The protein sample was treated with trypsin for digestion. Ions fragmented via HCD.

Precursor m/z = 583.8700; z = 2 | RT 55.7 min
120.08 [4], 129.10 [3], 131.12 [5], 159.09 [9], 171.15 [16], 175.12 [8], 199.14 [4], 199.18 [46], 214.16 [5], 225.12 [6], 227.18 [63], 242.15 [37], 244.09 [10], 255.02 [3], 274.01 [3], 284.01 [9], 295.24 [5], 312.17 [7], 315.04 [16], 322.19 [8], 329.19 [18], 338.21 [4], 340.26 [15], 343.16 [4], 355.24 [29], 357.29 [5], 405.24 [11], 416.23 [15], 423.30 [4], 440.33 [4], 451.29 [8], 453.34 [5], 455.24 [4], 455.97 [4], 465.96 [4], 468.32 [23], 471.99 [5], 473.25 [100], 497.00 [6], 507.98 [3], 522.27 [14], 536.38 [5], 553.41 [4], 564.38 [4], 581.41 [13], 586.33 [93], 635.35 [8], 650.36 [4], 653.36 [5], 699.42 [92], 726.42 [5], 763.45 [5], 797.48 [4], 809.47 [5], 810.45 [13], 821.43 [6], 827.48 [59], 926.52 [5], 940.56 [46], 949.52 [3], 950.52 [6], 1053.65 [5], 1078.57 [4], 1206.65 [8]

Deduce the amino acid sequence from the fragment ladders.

The 2+ precursor ion, m/z 583.8700, has neutral mass 1165.725 Da.

y series, read from the C-terminus, beginning at water plus a proton (19.018):
y1 175.12: +156.10 = R
y3 329.19: +154.07 = a gap that may be G + P (this step gives no order)
y4 416.23: +87.04 = S
y5 473.25: +57.02 = G
y6 586.33: +113.08 = L/I
y7 699.42: +113.09 = L/I
y8 827.48: +128.06 = Q
y9 940.56: +113.08 = L/I
y10 1053.65: +113.09 = L/I
Step from the final y ion to the whole peptide (MH+): 113.08 = L/I

b fragments, read from the N-terminus, starting with one proton (1.007):
b2 227.18: +226.17 = maybe L/I + L/I
b3 340.26: +113.08 = L/I
b4 468.32: +128.06 = Q
b5 581.41: +113.09 = L/I

Putting the steps together: LLLQLLGS{154.07}R. This is not a full sequence. L stands for leucine or isoleucine, which have the same mass.

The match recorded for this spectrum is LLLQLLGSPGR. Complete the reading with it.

- PG: calculated 154.074, observed 154.07
Its calculated mass is 1165.718 Da, and the precursor gives 1165.725.

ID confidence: 99%
Fragment assignments: 473.25 (y5), 586.33 (y6), 699.42 (y7), 227.18 (b2), 827.48 (y8), 940.56 (y9), 199.18 (a2), 242.15 (internal LQ), 355.24 (internal LLQ), 468.32 (b4), 329.19 (y3), 340.26 (b3), 416.23 (y4), 581.41 (b5), 810.45 (y8-NH3), 405.24 (y8-H2O++), 175.12 (y1), 451.29 (b4-NH3), 312.17 (y3-NH3), 809.47 (y8-H2O), 214.16 (internal LQ-CO), 1053.65 (y10), 553.41 (a5), 440.33 (a4), 455.24 (y5-H2O), 564.38 (b5-NH3)